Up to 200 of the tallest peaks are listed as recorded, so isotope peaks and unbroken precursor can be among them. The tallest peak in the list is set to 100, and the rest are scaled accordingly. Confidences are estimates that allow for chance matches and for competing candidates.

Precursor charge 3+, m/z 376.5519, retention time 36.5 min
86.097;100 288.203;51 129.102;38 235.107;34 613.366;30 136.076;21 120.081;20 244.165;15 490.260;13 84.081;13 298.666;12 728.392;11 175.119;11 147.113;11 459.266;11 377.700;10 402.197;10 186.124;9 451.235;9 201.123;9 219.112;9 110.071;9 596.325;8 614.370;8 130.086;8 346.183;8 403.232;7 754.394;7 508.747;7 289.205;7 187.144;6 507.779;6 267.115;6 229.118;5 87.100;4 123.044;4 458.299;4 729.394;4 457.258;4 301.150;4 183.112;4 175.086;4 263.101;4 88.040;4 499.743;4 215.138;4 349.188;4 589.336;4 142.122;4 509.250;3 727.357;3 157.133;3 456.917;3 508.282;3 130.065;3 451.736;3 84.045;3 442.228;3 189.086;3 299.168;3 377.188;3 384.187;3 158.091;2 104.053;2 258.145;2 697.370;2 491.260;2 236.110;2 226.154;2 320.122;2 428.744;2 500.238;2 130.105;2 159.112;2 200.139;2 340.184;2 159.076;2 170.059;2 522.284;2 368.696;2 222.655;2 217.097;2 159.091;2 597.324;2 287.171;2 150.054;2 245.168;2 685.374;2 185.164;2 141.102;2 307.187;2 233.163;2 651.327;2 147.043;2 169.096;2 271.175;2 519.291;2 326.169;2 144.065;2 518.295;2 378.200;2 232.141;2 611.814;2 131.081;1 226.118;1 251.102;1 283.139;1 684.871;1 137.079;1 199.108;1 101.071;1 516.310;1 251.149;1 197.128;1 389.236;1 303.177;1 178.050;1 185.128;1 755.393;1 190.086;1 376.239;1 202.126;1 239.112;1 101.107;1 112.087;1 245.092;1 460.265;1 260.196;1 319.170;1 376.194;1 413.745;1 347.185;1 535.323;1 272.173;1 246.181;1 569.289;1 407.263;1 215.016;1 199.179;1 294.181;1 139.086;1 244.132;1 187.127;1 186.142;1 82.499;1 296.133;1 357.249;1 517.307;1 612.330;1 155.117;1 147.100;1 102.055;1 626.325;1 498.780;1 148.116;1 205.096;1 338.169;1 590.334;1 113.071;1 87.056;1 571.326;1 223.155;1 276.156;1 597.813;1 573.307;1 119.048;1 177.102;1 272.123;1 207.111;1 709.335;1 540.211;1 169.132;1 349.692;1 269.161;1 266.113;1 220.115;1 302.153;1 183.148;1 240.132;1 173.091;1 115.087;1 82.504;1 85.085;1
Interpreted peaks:
84.081	immonium K-NH3
85.085	immonium K-NH3 13C
86.097	immonium L/I
87.100	immonium L/I 13C
88.040	immonium D
101.107	immonium K
112.087	immonium R-NH3
158.091	y1-NH3
175.119	y1
187.144	a2
197.128	b2-H2O
215.138	b2
244.165	a3
245.168	a3 13C
258.145	b5++
269.161	int TGK-H2O
271.175	y2-NH3
287.171	int TGK
288.203	y2
289.205	y2 13C
301.150	int GKD
302.153	int GKD 13C
307.187	y5++
326.169	int DPL
402.197	int TGKD
403.232	y3
428.744	y7++
457.258	y8++
498.780	y9-H2O++
507.779	y9++
508.282	y9++ 13C
516.310	y4
612.330	b6
613.366	y5
614.370	y5 13C
728.392	y6
729.394	y6 13C
Peptide: ITGKDPLDIR
Confidence in the match: 99%
Other contenders: -
Modifications: none
Formula: C49H86N14O16
Share of listed intensity explained: 42%
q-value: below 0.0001
From protein: Indole-3-acetaldehyde oxidase (A0A7M7HAK7)
Protein's organism: Nasonia vitripennis
Probably co-isolated: IDFGTHINGR (3+), giving b2 229.118, y2 232.141, y3 346.183, y4 459.266, y5 596.325, y6 697.370, y7 754.394

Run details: Biological source: Nasonia vitripennis. The enzyme used for digestion was trypsin. Tandem mass spectra were obtained on Q Exactive HF.